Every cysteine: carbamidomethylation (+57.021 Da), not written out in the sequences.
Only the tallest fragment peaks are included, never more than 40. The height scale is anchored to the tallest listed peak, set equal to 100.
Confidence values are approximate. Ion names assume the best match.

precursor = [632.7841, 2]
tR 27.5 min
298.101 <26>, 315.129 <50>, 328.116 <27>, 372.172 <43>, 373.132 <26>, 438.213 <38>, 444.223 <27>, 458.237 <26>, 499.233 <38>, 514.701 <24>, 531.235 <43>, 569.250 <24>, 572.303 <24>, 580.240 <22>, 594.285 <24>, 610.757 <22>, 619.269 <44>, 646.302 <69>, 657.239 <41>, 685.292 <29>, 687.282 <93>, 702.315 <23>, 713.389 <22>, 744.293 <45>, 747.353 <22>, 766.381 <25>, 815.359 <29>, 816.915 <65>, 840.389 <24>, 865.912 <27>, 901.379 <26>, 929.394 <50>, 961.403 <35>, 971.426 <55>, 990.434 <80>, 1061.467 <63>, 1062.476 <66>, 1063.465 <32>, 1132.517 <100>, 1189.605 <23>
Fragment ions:
315.129	internal-QDA
373.132	y4-NH3+
458.237	b5+
619.269	y6+
646.302	b7+
747.353	b8+
961.403	y10+
990.434	b10+
1061.467	b11+
1062.476	b11+ isotope
1132.517	b12+
Call: VFGPGGMTQDAAN, 99%
Error: -1.4 ppm
Explained intensity: 37%
Bond coverage: 7 of 12
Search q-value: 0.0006
Protein match: TonB-dependent outer membrane receptor ChvT (chvT, A0A0H3CCA6)
Residues: 604-616
Precursor neutral mass: 1263.554 Da
Order not shown by the fragments: V1-G3, P4-G5, G6-M7, Q9-D10

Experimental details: The sample was obtained from Caulobacter vibrioides NA1000. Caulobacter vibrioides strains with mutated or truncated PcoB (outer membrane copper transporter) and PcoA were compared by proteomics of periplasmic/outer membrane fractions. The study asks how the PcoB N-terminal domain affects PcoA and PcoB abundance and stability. Sample details: strain: NA1000; medium: PYE. Digestion: trypsin. The instrument in this experiment was timsTOF Pro.